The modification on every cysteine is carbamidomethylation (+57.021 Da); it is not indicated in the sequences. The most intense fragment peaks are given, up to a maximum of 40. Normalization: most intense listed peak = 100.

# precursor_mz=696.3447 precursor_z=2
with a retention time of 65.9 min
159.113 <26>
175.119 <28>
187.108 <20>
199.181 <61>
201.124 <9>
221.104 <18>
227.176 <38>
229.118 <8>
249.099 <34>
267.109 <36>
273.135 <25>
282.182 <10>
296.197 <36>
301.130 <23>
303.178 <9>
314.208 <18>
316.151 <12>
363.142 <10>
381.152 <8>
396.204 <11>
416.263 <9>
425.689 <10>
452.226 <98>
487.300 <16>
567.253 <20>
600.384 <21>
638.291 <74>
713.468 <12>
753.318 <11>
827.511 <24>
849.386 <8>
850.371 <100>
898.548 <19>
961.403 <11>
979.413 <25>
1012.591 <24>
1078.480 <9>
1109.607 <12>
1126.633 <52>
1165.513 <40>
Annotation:
175.119 y1
452.226 y3
567.253 y4
638.291 y5
753.318 y6
850.371 y7
425.689 y7++
979.413 y8
1078.480 y9
1165.513 y10
227.176 b2
314.208 b3
961.403 y8-H2O
296.197 b3-H2O
199.181 a2
159.113 internal SV-CO
187.108 internal SV
201.124 internal LS
229.118 internal VE
316.151 internal SVE
Candidate peptides:
  LLSVEPDAN[+0.9840]YNR (confidence 95%)
Modified residues: deamidation on N9
Calculated mass: 1390.6729 Da
Cleavages seen: 9 of 11
Taxon: Fusobacterium nucleatum
Measured neutral mass: 1390.675 Da
Order taken from the database: Y10-N11

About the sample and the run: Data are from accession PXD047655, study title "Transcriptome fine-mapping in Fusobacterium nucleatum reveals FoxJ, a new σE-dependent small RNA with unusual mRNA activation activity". The sample comes from Fusobacterium nucleatum subsp. nucleatum ATCC 23726. Sample conditions: strain: ATCC 23726; material: cells; genome: NZ_CP028109.1. Digestion enzyme: trypsin. Instrument: Orbitrap Fusion (fragmentation by HCD).